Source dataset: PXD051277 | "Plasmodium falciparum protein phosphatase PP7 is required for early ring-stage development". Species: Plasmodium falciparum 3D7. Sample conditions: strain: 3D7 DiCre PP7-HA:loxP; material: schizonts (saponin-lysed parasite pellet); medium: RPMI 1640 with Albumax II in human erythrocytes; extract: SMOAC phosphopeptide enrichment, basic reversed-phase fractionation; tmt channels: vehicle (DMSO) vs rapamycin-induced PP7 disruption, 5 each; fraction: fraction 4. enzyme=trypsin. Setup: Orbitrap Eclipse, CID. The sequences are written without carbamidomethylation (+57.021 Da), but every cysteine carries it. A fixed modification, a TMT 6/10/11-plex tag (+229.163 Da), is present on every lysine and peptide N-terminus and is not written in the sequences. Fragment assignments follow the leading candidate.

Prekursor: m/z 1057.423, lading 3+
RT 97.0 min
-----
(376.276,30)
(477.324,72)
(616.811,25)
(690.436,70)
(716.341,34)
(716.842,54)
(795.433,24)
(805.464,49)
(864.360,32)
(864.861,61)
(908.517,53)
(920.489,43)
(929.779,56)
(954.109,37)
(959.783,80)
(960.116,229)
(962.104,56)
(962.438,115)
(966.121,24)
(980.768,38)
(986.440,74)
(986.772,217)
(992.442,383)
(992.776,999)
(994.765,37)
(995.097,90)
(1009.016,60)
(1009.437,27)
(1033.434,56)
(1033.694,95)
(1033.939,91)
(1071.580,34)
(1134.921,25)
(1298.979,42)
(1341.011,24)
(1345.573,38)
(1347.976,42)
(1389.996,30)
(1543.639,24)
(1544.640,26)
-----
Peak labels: [(376.276, "y1 +K"), (477.324, "y2 +T"), (690.436, "y4 +NV"), (805.464, "y5 +D"), (920.489, "y6 +D"), (1345.573, "y9 +S(ph)EE"), (795.433, "b5"), (908.517, "b6 +I"), (1071.580, "b7 +Y"), (1543.639, "y11-H3PO4"), (716.341, "b10-H3PO4++"), (864.360, "b12-H3PO4++"), (716.842, "b10-H3PO4++ M+1"), (864.861, "b12-H3PO4++ M+1"), (1544.640, "y11-H3PO4 M+1")]
Potential peptides:
  SLNNHIYCS(ph)MS(ph)ES(ph)EEDDNVTK (prob. 85%)
  other (prob. 15%)
Mods: phosphorylation on S9, phosphorylation on S11 and phosphorylation on S13
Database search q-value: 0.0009
Source protein: Uncharacterized protein (PF3D7_1025900, A0A143ZYA5)
Residues: 1125-1145
Taxon: Plasmodium falciparum
Precursor neutral mass: 3169.247 Da